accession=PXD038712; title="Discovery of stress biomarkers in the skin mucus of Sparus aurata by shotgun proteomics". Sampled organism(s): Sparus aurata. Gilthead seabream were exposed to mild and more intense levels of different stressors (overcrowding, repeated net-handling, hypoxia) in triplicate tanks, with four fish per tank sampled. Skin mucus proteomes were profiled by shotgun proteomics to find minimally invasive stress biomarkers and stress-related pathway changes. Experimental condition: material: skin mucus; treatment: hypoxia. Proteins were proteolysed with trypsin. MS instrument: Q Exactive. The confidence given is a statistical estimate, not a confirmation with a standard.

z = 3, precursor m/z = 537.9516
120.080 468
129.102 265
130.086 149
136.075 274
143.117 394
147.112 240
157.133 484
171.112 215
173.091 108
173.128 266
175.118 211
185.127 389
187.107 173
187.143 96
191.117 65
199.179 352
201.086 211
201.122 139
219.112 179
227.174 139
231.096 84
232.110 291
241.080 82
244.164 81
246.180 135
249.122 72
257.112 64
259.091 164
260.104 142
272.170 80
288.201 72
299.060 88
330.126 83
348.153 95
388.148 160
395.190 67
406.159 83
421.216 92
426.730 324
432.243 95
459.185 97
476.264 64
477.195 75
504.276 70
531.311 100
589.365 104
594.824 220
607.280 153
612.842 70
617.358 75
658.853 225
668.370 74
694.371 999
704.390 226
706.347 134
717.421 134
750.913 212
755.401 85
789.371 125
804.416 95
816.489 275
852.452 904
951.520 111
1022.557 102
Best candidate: LAEEFAVPSHVGEVK (99%)
PTMs: none | Elemental formula: C73H114N18O23 | Precursor mass error: +1.6 ppm | Matched intensity: 40% | Bonds covered: 10 of 14 | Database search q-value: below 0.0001 | Taxon: Sparus aurata | Observed mass: 1610.833 Da | Stretches of unproven order: L1-A2, E3-F5, G12-E13
What each peak is:
147.112	y1
246.180	y2
432.243	y4
531.311	y5
668.370	y6
755.401	y7
852.452	y8
426.730	y8²⁺
951.520	y9
476.264	y9²⁺
1022.557	y10
185.127	b2
129.102	y1-H2O
130.086	y1-NH3
157.133	a2
330.126	internal-AEE
348.153	internal-EFA
388.148	internal-EEF-H2O
406.159	internal-EEF
421.216	internal-VPSH
477.195	internal-AEEF
607.280	internal-PSHVGE
120.080	imm. F